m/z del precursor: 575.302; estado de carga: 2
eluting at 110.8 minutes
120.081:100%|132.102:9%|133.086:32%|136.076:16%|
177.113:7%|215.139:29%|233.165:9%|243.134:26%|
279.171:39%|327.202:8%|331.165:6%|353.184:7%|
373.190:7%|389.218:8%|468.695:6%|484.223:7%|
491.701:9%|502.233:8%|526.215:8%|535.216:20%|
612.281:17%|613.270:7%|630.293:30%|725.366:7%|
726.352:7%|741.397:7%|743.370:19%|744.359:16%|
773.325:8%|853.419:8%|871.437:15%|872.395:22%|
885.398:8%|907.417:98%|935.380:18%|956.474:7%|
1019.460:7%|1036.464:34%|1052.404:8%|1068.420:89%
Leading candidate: QMIEQIQFI, 99%
Molecular formula: C52H84N12O15S
Calculated monoisotopic mass: 1148.5900 Da
Matched intensity: 36%
From protein: Hepatocyte nuclear factor 4-alpha (HNF4A, P41235)
Location: 350-358
Residues whose order the peaks leave open: Q1-I3
Labelled peaks: 120.081 imm(F), 132.102 y1, 279.171 y2, 373.190 b3, 389.218 y3-H2O, 484.223 b4-H2O, 502.233 b4, 612.281 b5-H2O, 613.270 b5-NH3, 630.293 b5, 725.366 b6-H2O, 726.352 b6-NH3, 743.370 b6, 853.419 b7-H2O, 871.437 b7

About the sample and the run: Biological source: Homo sapiens. Experimental condition: material: primary tumor tissue (rectum); clinical group: rectum adenocarcinoma; extract: HLA class I peptides (W6/32 immunoprecipitation). Keep in mind that nobody digested this sample with a protease before measuring it. The instrument in this experiment was Orbitrap Ascend.